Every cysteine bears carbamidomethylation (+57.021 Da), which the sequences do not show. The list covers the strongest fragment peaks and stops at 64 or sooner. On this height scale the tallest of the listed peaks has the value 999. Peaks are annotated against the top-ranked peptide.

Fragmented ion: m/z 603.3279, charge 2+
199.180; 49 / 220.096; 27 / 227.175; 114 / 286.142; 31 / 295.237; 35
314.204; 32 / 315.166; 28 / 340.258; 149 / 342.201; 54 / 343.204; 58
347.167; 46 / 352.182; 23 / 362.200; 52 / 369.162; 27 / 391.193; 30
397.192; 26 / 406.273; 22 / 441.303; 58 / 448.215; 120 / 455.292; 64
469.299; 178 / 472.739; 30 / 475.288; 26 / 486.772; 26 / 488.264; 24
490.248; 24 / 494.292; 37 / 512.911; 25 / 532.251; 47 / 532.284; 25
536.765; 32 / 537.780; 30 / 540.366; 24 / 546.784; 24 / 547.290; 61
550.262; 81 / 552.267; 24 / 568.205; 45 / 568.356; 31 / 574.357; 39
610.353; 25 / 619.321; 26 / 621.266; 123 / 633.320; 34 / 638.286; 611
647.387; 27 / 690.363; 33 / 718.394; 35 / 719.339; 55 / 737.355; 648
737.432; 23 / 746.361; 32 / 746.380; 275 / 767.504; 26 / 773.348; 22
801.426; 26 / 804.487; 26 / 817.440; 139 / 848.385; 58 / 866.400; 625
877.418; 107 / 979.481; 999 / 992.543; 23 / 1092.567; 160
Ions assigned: 347.167 y3 +DGR, 448.215 y4 +T, 638.286 y5 +W(kyn), 737.355 y6 +V, 866.400 y7 +E, 979.481 y8 +L, 490.248 y8²⁺, 1092.567 y9 +I, 546.784 y9²⁺, 227.175 b2 +LI, 340.258 b3 +L, 469.299 b4 +E, 621.266 y5-NH3, 719.339 y6-H2O, 848.385 y7-H2O, 537.780 y9-H2O²⁺, 199.180 a2, 441.303 a4, 342.201 int(LEV)
Matches:
* LILEVW(kyn)TDGR (fairly high)
Formula: C54H88N14O17
Theoretical neutral mass: 1204.6452 Da
Mass error: -3.3 ppm
Intensity explained: 68%
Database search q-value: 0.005
Order taken from the database: D8-R10

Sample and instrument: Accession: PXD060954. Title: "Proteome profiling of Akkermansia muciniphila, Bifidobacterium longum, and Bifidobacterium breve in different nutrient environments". Source species: Akkermansia muciniphila ATCC BAA-835. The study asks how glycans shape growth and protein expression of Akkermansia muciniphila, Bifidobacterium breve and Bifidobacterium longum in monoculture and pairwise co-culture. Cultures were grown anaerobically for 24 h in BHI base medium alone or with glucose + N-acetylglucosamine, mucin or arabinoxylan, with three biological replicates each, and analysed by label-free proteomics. Sample details: strain: ATCC BAA-835; treatment: monoculture; medium: BHI base medium; material: cell pellet; time: 24 h. The sample was digested using trypsin. Run on timsTOF Pro.